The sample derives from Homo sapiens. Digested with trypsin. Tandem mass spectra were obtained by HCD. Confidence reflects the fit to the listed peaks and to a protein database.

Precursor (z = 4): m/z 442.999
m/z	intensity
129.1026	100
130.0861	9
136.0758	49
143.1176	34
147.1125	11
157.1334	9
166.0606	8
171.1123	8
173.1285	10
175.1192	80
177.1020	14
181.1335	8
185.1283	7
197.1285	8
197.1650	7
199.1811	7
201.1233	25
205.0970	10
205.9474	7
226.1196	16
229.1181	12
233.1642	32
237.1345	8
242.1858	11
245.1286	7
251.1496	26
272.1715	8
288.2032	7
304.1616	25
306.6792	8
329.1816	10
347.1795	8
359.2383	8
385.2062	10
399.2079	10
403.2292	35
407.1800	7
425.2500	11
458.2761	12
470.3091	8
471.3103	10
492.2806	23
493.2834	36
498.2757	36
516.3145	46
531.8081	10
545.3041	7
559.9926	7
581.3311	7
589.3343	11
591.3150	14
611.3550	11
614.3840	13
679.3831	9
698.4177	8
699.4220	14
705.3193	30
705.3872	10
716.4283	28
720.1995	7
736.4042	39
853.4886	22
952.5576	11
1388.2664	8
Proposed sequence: KFLSDPQVHTVLVER with an M+1 precursor
Confidence in the match: 0.90
Modified residues: none
Protein match: Cytoplasmic dynein 1 heavy chain 1 (DYNC1H1, Q14204)
Taxon: Homo sapiens
Annotated peaks:
* 175.1192 = y(1)
* 516.3145 = y(4)
* 498.2757 = y(13)^3
* 403.2292 = y(3)
* 716.4283 = y(6)
* 304.1616 = y(2)
* 853.4886 = y(7)
* 699.4220 = y(6)-18+i
* 591.3150 = b(5)
* 458.2761 = b(4)-18
* 589.3343 = y(10)^2
* 952.5576 = y(8)
* 531.8081 = y(9)-18^2
* 385.2062 = b(10)^3
* 698.4177 = y(6)-18